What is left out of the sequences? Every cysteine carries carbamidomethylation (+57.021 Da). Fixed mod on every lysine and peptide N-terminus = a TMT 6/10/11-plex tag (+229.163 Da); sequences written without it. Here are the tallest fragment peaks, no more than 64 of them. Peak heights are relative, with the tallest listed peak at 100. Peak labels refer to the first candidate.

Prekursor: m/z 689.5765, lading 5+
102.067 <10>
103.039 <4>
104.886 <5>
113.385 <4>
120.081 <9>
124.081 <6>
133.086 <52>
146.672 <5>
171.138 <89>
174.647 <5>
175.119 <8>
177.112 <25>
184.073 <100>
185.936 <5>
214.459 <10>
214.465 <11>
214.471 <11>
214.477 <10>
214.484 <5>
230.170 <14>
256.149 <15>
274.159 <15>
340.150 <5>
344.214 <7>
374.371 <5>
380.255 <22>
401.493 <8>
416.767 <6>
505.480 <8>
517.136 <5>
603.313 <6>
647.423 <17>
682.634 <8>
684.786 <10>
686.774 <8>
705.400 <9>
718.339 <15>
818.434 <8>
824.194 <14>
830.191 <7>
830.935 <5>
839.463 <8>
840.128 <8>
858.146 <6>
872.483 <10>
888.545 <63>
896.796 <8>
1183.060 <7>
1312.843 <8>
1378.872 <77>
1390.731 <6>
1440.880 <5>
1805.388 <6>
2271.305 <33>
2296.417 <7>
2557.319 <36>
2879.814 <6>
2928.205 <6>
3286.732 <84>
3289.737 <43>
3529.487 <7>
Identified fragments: nothing assigned
ID: unknown
Measured neutral mass: 3442.846 Da

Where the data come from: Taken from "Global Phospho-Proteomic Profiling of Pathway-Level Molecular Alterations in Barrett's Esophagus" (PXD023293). The sample originates from Homo sapiens. Sample details: material: esophageal biopsy; multiplexed: Barrett's esophagus, paired adjacent normal and non-Barrett's control biopsies. Proteolysis was carried out with trypsin. Mass spectrometer: Q Exactive HF-X. Multiply charged fragments may be listed at their singly charged m/z, since the data were charge-deconvoluted.